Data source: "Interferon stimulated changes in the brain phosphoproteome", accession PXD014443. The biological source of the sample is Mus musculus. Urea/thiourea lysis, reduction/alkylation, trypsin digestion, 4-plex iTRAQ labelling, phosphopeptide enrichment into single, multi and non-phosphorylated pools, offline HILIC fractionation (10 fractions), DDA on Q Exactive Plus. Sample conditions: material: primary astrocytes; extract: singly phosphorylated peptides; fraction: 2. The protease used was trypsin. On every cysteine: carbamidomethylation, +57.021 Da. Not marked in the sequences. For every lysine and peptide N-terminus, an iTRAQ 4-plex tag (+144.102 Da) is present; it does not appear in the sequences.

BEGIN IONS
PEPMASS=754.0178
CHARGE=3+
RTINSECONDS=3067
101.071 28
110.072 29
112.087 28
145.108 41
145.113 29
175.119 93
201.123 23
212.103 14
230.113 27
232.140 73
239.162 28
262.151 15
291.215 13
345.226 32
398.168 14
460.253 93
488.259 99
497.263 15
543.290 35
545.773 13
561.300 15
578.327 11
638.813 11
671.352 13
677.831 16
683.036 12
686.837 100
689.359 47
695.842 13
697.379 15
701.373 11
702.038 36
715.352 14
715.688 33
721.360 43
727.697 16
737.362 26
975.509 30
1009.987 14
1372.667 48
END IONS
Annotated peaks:
* 175.119 = y1 +R
* 262.151 = y2 +S
* 232.140 = b1 +S
* 345.226 = b2 +I
* 460.253 = b3 +D
* 561.300 = b4 +T
* 689.359 = b5 +Q
* 975.509 = y8-H3PO4
* 488.259 = y8-H3PO4++
* 545.773 = y9-H3PO4++
* 1372.667 = y13-H3PO4
* 686.837 = y13-H3PO4++
* 737.362 = y14-H3PO4++
* 543.290 = b4-H2O
* 671.352 = b5-H2O
* 721.360 = prec-H3PO4+++
* 212.103 = int. PGG
* 230.113 = int. TQ
* 398.168 = int. PGGAD
* 101.071 = Q immonium
* 112.087 = R-NH3 immonium
* 145.108 = whole tag
Likeliest peptide: SIDTQTPGGADKGSNNS[Phospho]SR
Reliability: uncertain
Other contenders: SIDTQTPGGADKGS[Phospho]NNSSR [outside chance]; SIDTQTPGGADKGSNNSS[Phospho]R [outside chance]
Positional isomers that this scan does not fully resolve.
Organism: Mus musculus
Precursor neutral mass: 2259.032 Da